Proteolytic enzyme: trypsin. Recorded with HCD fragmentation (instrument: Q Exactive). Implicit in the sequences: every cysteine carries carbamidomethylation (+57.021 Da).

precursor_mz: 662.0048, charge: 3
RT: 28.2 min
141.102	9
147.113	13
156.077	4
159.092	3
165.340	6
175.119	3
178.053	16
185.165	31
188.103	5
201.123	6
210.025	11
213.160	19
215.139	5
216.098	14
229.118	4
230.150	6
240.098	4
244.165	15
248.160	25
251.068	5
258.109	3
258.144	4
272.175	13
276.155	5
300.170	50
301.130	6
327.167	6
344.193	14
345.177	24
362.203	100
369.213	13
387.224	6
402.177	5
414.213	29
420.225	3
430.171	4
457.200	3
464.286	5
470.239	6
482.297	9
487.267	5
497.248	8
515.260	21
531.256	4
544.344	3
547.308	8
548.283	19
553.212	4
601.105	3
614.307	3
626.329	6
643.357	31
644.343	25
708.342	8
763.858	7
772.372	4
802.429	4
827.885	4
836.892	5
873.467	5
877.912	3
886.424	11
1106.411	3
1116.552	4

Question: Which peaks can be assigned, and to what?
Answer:
- y1 +K, 147.113
- y2 +P, 244.165
- y5 +TAK, 544.344
- y7 +EE, 802.429
- y8 +A, 873.467
- y10 +NE, 1116.552
- y13++ +GNQ, 708.342
- y14++ +Q, 772.372
- y15++ +E, 836.892
- y16++ +V, 886.424
- b2 +VI, 213.160
- y14-NH3++, 763.858
- y15-H2O++, 827.885
- y16-NH3++, 877.912
- a2, 185.165

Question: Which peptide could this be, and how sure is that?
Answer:
1. VIVEQGNQNEAEETAKPK (high, 99%)

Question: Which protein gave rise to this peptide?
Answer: Uncharacterized protein (PLOB_00043950, A0ABN8PI92), residues 1156 to 1173.

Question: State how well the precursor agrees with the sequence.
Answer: That is an error of +0.8 ppm, since the calculated m/z is 662.0042.

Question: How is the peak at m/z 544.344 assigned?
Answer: m/z 544.344 represents y5, namely the last 5 residues (TAKPK), charge 1+.

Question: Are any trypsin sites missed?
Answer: None present.